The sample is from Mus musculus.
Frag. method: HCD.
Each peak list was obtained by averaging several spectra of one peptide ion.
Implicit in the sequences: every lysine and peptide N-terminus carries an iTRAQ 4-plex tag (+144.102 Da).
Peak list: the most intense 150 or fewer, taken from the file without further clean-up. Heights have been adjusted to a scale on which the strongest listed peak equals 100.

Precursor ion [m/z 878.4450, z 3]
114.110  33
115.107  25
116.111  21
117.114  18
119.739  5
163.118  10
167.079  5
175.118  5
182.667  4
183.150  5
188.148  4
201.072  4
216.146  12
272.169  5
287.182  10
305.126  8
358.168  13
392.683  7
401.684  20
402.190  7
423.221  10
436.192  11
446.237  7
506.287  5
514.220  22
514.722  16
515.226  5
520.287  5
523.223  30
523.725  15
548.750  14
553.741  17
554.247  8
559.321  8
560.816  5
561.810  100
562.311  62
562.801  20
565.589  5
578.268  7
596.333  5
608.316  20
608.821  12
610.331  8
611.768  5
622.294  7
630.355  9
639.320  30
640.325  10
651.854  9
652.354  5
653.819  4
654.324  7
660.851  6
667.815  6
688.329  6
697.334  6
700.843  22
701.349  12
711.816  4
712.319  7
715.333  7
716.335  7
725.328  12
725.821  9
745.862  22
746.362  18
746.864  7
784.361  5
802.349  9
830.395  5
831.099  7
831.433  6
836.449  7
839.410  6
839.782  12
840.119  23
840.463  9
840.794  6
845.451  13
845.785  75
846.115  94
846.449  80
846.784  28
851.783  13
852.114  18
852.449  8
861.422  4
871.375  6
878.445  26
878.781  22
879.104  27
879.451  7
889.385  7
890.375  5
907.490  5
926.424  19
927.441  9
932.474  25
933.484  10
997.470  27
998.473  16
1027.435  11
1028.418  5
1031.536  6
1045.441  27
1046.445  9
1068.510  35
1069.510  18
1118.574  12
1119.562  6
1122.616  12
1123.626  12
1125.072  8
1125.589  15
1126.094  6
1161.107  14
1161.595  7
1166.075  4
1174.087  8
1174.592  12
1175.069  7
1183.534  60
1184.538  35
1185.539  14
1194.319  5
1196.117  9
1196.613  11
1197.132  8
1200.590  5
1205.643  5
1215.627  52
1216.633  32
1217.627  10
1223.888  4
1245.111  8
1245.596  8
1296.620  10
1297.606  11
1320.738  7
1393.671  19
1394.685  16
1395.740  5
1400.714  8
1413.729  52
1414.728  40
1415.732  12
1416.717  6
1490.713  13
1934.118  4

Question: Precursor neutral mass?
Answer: Taking the proton mass 1.00728 off the m/z and then multiplying by 3 gives 2632.313 Da.

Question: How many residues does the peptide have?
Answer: Residue count: 24.

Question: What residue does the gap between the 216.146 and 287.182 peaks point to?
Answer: With a residue mass of 71.037, alanine (A) matches the gap of 71.036.

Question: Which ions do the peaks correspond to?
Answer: 175.118 (y1), 272.169 (y2), 446.237 (y4), 559.321 (y5), 630.355 (y6), 845.451 (y8), 423.221 (y8++), 932.474 (y9), 1031.536 (y10), 1118.574 (y11), 1215.627 (y12), 608.316 (y12++), 1413.729 (y14), 1174.087 (y22++), 216.146 (b1), 287.182 (b2), 520.287 (b9++), 1395.740 (y14-H2O), 1068.510 (y20-NH3++), 1125.072 (y22-H3PO4++), 1200.590 (y23-H2O++), 1122.616 (b10-H3PO4), 561.810 (b10-H3PO4++), 610.331 (b11-H3PO4++), 1320.738 (b12-H3PO4), 660.851 (b12-H3PO4++), 700.843 (b12-H2O++), 188.148 (a1), 845.785 (p-H3PO4+++), 878.445 (p+++), 114.110 (tag reporter), 115.107 (tag reporter), 116.111 (tag reporter), 117.114 (tag reporter), 562.311 (b10-H3PO4++ isotope), 608.821 (y12++ isotope), 701.349 (b12-H2O++ isotope), 846.115 (p-H3PO4+++ isotope), 846.449 (p-H3PO4+++ 2nd isotope), 846.784 (p-H3PO4+++ 3rd isotope), 878.781 (p+++ isotope), 879.104 (p+++ 2nd isotope), 879.451 (p+++ 3rd isotope), 933.484 (y9 isotope), 1119.562 (y11 isotope), 1123.626 (b10-H3PO4 isotope), 1125.589 (y22-H3PO4++ isotope), 1126.094 (y22-H3PO4++ 2nd isotope), 1174.592 (y22++ isotope), 1216.633 (y12 isotope), 1217.627 (y12 2nd isotope), 1414.728 (y14 isotope), 1415.732 (y14 2nd isotope), 1416.717 (y14 3rd isotope)

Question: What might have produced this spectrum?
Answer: AAPPRPGTFT[Phospho]PTPSVSSQALSSPR
Match confidence: 95%
Not ruled out: -

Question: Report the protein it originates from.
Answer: Endothelial cell-selective adhesion molecule (Esam, Q925F2), residues 327 to 350.

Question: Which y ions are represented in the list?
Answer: y1, y2, y4, y5, y6, y8, y9, y10, y11, y12, y14 and y22.